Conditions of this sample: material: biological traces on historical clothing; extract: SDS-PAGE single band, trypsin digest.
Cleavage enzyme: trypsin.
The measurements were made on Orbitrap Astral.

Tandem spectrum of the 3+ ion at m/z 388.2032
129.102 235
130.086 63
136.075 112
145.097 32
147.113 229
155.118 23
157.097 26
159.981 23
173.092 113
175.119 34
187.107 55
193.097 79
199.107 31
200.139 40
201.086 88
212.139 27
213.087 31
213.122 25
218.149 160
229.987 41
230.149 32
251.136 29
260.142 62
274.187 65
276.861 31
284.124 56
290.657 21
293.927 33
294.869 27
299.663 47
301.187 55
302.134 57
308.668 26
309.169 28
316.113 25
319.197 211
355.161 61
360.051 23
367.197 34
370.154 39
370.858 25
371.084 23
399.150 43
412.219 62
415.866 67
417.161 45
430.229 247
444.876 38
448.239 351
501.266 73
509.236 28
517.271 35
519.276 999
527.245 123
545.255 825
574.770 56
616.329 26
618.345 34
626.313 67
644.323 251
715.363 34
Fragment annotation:
147.113 → y(1) +K
218.149 → y(2) +A
319.197 → y(3) +T
448.239 → y(4) +E
519.276 → y(5) +A
260.142 → y(5)^2
618.345 → y(6) +V
230.149 → b(2) +KT
301.187 → b(3) +A
430.229 → b(4) +E
545.255 → b(5) +D
644.323 → b(6) +V
715.363 → b(7) +A
129.102 → y(1)-H2O
130.086 → y(1)-NH3
200.139 → y(2)-H2O
501.266 → y(5)-H2O
251.136 → y(5)-H2O^2
509.236 → y(10)-NH3^2
212.139 → b(2)-H2O
213.122 → b(2)-NH3
412.219 → b(4)-H2O
527.245 → b(5)-H2O
626.313 → b(6)-H2O
616.329 → a(6)
145.097 → TA-CO internal
173.092 → TA internal
201.086 → AE internal
284.124 → TAE-H2O internal
302.134 → TAE internal
316.113 → AED internal
417.161 → TAED internal
Sequence: KTAEDVAETAK [firm, 99%]
Modifications: none | Formula: C48H83N13O20 | Mass error: +0.0 ppm | Share of listed intensity explained: 80% | Order taken from the database: K1-T2